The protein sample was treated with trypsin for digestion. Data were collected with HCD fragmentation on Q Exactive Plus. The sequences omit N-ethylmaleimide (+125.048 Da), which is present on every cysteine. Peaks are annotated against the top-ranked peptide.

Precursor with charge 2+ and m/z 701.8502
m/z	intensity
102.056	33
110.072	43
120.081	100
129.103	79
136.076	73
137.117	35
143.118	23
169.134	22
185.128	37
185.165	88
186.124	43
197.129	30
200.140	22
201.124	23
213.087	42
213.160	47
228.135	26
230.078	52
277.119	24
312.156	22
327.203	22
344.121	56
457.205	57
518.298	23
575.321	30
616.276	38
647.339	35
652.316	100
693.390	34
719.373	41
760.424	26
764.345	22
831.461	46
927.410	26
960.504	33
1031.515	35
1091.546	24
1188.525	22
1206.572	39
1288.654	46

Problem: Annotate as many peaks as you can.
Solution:
- y_1 +R(+10), 185.128
- y_4 +SFV, 518.298
- y_5 +E, 647.339
- y_6 +I, 760.424
- y_7 +A, 831.461
- y_8 +E, 960.504
- y_9 +M, 1091.546
- y_10 +D, 1206.572
- y_11^2+ +P, 652.316
- b_2 +VP, 197.129
- b_3 +D, 312.156
- a_2, 169.134
- imm(E), 102.056
- imm(F), 120.081

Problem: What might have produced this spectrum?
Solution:
#1 VPDMEAIESFVR(+10) | secure

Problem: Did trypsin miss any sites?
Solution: Zero missed sites.

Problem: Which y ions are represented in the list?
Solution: y1, y4, y5, y6, y7, y8, y9, y10 and y11.

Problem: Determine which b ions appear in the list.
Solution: b2 and b3.

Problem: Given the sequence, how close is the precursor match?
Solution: The expected m/z is 701.8492, making the error +1.5 ppm.